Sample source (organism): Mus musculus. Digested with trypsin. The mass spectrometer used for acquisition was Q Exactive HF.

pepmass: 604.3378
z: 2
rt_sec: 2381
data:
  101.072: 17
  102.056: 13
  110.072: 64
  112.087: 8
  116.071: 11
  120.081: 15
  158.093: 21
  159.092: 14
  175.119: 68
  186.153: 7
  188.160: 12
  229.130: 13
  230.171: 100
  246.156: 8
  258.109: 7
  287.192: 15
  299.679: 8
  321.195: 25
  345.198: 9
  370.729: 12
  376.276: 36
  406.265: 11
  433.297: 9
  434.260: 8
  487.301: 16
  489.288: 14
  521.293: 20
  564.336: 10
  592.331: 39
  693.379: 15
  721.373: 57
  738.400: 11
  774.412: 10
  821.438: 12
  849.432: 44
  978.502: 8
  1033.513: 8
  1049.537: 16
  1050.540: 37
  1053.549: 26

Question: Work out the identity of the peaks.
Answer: 175.119 (y1 +R) | 246.156 (y2 +A) | 487.301 (y4 +QI) | 774.412 (y7 +SAE) | 287.192 (b1 +(tmt)-G) | 434.260 (b2 +F) | 521.293 (b3 +S) | 592.331 (b4 +A) | 721.373 (b5 +E) | 849.432 (b6 +Q) | 158.093 (y1-NH3) | 229.130 (y2-NH3) | 406.265 (a2) | 564.336 (a4) | 693.379 (a5) | 821.438 (a6) | 258.109 (int. EQ) | 101.072 (imm. Q) | 102.056 (imm. E) | 112.087 (imm. R-NH3) | 120.081 (imm. F) | 230.171 (tag ion)

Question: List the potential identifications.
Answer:
- (tmt)-GFSAEQIAR	99%